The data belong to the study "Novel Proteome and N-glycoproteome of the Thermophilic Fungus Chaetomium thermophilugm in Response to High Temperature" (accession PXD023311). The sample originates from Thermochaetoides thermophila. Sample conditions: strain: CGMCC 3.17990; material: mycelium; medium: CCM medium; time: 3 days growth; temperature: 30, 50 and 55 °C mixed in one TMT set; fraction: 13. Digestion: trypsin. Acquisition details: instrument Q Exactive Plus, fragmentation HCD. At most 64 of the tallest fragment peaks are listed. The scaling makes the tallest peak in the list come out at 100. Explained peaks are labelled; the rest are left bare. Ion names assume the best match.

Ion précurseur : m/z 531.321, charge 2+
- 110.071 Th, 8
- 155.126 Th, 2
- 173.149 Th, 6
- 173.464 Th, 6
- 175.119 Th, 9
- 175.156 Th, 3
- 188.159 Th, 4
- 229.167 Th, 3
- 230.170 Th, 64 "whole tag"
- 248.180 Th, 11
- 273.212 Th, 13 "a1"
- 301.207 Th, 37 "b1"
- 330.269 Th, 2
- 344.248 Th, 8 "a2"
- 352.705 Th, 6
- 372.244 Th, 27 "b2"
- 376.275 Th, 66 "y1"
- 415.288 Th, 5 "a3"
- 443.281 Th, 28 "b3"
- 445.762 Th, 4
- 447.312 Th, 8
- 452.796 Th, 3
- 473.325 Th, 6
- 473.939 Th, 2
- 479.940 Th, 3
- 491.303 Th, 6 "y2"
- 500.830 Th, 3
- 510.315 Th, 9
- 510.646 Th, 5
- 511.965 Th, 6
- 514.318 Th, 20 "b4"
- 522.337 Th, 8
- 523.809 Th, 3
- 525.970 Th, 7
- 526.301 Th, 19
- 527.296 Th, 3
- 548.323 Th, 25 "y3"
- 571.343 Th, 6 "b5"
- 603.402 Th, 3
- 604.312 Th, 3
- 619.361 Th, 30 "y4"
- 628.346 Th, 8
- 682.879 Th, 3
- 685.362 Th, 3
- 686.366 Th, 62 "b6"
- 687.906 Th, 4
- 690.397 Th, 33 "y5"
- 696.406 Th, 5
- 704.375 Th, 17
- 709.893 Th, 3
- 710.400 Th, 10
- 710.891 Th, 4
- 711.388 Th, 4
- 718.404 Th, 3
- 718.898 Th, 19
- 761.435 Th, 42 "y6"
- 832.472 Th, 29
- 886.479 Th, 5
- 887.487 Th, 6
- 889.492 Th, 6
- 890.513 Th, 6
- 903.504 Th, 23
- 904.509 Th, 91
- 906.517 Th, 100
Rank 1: [+229.1629]-AAAAGDK[+229.1629] [99%]
Modifications: a TMT 6/10/11-plex tag on the N-terminus and a TMT 6/10/11-plex tag on K7
Formula: C40[13C]8H82N10[15N]2O14
Protein's organism: Chaetomium thermophilum
Termini: one end was not made by the enzyme
Order not shown by the fragments: none